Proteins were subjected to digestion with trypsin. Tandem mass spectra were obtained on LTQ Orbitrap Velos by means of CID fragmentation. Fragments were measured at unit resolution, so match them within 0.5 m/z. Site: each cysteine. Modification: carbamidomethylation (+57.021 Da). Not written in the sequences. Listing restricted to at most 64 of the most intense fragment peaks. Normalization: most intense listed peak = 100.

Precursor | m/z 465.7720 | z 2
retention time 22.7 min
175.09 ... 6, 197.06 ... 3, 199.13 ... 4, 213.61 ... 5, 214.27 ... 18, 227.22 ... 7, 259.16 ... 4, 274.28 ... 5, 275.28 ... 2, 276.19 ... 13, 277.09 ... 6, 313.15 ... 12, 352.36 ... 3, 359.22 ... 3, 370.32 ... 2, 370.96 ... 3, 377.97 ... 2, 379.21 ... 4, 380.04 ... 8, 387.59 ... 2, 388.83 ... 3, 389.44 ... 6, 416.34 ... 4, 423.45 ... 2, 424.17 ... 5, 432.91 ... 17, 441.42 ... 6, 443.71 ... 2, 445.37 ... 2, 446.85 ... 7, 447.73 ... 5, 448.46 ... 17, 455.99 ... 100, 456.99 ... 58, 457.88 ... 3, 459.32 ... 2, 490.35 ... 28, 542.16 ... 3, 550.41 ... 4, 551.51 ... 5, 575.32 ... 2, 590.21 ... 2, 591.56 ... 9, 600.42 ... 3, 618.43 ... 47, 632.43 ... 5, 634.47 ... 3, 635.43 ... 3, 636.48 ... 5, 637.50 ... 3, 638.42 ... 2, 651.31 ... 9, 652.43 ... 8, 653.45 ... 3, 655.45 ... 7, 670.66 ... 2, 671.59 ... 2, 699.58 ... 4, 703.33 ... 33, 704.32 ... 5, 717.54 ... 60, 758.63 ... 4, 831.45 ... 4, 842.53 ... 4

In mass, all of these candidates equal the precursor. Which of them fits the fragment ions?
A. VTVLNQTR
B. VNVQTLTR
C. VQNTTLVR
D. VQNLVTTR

Option B. The b and y ions that match come to 6 for A, 14 for B, 8 for C and 7 for D.

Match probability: 0.99
Peak assignments:
mz,ion
175.09,y1
276.19,y2
389.44,y3
490.35,y4
618.43,y5
717.54,y6
831.45,y7
214.27,b2
313.15,b3
441.42,b4
655.45,b6
259.16,y2-NH3
600.42,y5-H2O